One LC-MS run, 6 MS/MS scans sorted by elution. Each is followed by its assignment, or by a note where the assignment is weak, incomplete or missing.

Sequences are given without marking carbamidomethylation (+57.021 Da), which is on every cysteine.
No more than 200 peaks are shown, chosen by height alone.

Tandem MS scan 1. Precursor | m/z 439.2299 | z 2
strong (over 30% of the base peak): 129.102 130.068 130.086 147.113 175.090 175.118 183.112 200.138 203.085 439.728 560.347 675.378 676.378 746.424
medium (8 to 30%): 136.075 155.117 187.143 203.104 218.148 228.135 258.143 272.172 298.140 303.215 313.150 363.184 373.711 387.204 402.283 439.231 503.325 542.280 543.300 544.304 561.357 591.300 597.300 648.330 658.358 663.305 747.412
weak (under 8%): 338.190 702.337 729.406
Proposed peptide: MADGTVKR [very high, 99%]
Precursor error: -4.0 ppm
Interpreted peaks: 675.38 y6, 175.09 a2, 746.42 y7, 560.35 y5, 175.12 y1, 676.38 y6 M+1, 203.09 b2, 402.28 y3, 439.23 precursor++, 503.33 y4, 373.71 y7++, 258.14 internal GTV, 658.36 y6-NH3, 303.22 y2, 338.19 y6++

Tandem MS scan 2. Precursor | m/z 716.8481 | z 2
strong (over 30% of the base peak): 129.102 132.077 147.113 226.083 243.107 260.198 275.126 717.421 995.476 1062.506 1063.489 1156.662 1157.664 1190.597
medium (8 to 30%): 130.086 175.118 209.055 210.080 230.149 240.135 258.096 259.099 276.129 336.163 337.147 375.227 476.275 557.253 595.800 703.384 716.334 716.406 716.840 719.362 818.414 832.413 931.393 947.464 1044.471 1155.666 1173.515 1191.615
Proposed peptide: NQKDEVNETDLK [very high, 99%]
Precursor error: -1.7 ppm
Interpreted peaks: 129.10 y1-H2O, 1062.51 y9, 260.20 y2, 147.11 y1, 1190.60 y10, 243.11 b2, 226.08 b2-NH3, 719.36 y6, 476.28 y4, 947.46 y8, 130.09 y1-NH3, 818.41 y7, 375.23 y3, 1173.52 b10, 1044.47 y9-H2O, 595.80 y10++

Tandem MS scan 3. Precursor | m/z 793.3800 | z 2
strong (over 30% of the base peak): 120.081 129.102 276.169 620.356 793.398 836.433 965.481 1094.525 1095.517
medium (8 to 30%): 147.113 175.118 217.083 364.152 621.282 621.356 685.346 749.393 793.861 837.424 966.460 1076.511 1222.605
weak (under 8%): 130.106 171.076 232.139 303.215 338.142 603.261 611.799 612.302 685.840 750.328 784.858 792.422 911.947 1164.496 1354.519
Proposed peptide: TDFKEESEPGYKR [very high, 99%]
Precursor error: +2.2 ppm
Interpreted peaks: 1094.53 y9, 620.36 y5, 965.48 y8, 120.08 imm. F, 836.43 y7, 175.12 y1, 217.08 b2, 1222.61 y10, 749.39 y6, 685.35 y11++, 621.36 y5 M+1, 1076.51 y9-H2O, 364.15 b3, 621.28 b5, 611.80 y10++, 612.30 y10++ M+1, 750.33 b6, 784.86 precursor-NH3++, 303.22 y2

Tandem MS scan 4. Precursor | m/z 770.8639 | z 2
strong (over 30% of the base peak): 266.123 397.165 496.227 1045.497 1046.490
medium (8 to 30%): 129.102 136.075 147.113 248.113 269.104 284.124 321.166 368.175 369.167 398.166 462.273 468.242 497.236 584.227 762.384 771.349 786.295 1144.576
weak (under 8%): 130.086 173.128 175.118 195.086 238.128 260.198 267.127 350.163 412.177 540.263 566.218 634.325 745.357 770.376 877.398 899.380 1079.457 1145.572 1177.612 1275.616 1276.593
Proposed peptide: AGHMVPADQGDMALK [very high, 99%]
Precursor error: -2.7 ppm
Interpreted peaks: 266.12 b3, 1045.50 y10, 397.17 b4, 496.23 b5, 369.17 a4, 468.24 a5, 584.23 internal PADQGD, 1144.58 y11, 129.10 y1-H2O, 462.27 y4, 398.17 b4 M+1, 147.11 y1, 248.11 b3-H2O, 762.38 y7, 497.24 b5 M+1, 284.12 internal PAD, 368.18 internal HMV, 1145.57 y11 M+1, 267.13 b3 M+1, 1275.62 y12, 877.40 y8, 634.33 y6, 260.20 y2, 745.36 y7-NH3, 130.09 y1-NH3, 1079.46 b11, 238.13 a3, 195.09 internal GH

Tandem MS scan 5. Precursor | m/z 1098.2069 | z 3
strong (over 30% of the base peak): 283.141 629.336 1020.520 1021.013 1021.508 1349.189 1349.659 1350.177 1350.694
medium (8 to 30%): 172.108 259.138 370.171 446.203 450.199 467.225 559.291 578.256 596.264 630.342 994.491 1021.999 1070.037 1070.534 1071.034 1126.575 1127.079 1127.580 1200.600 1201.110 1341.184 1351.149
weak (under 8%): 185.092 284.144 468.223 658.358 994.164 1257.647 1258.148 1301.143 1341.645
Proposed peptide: EPSPGQPSNFIVPFQEQVWQRPDGQPATR [low, 60%]
Interpreted peaks: 1349.19 y23++, 1350.69 b13, 283.14 internal PGQ, 1021.01 y17++ M+1, 629.34 y6, 1020.52 y17++, 1021.51 y17++ M+2, 467.23 internal PSPGQ, 370.17 internal SPGQ, 259.14 y2-NH3, 1070.53 y18++ M+1, 1070.04 y18++, 630.34 y6 M+1, 1071.03 y18++ M+2, 1127.08 y19++ M+1, 450.20 b5-H2O, 578.26 b6-H2O, 1126.58 y19++, 1127.58 y19++ M+2, 446.20 internal PSNF, 596.26 b6, 185.09 internal PS, 284.14 internal PGQ M+1, 658.36 internal PSNFIV

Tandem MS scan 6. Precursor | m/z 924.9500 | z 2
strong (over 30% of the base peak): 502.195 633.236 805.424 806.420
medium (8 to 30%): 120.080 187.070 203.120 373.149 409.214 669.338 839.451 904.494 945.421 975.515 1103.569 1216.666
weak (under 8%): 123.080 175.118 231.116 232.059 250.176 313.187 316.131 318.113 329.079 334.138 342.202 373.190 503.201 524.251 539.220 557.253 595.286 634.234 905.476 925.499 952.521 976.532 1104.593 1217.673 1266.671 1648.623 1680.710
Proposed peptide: [Gln->pyro-Glu]-QGFGEMLQAVPLADSFR [very high, 99%]
Precursor error: -1.2 ppm
Interpreted peaks: 805.42 y7, 502.20 b5, 633.24 b6, 975.52 y9, 1103.57 y10, 904.49 y8, 373.15 b4, 409.21 y3, 945.42 b9, 1216.67 y11, 120.08 imm. F, 175.12 y1, 503.20 b5 M+1, 634.23 b6 M+1, 318.11 internal GEM, 1217.67 y11 M+1, 316.13 b3, 313.19 internal LQA, 373.19 internal MLQ, 595.29 y5, 524.25 y4

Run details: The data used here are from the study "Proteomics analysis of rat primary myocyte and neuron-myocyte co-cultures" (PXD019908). The sample was prepared from Rattus norvegicus. The protease here was trypsin. Mass spectrometer: Q Exactive.